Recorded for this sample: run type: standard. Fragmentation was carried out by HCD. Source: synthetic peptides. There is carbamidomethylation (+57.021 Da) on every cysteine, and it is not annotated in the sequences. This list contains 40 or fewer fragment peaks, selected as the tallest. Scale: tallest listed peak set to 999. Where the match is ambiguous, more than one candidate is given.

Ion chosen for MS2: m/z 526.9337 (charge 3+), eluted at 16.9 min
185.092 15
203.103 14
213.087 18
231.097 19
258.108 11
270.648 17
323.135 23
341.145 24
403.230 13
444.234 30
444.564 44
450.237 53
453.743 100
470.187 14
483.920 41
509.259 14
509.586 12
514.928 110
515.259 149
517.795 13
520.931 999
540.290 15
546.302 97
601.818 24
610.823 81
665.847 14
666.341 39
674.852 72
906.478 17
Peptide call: ETQEGKPPTAHLDR (very strong)
Elemental formula: C66H107N21O24
Monoisotopic mass: 1577.7798 Da
Explained intensity: 81%
Bond coverage: 8 of 13
Stretches of unproven order: P7-A10, L12-R14
Fragment matches:
m/z 203.10: a2
m/z 213.09: b2-18
m/z 231.10: b2
m/z 258.11: int. QE
m/z 270.65: y4^2+
m/z 341.15: b3-18
m/z 403.23: y3
m/z 450.24: y12^3+
m/z 453.74: y8^2+
m/z 470.19: b4-18
m/z 483.92: y13^3+
m/z 517.80: y9^2+
m/z 520.93: parent-18^3+
m/z 540.29: y4
m/z 546.30: y10^2+
m/z 601.82: y11-18^2+
m/z 610.82: y11^2+
m/z 665.85: y12-18^2+
m/z 666.34: y12-17^2+
m/z 674.85: y12^2+
m/z 906.48: y8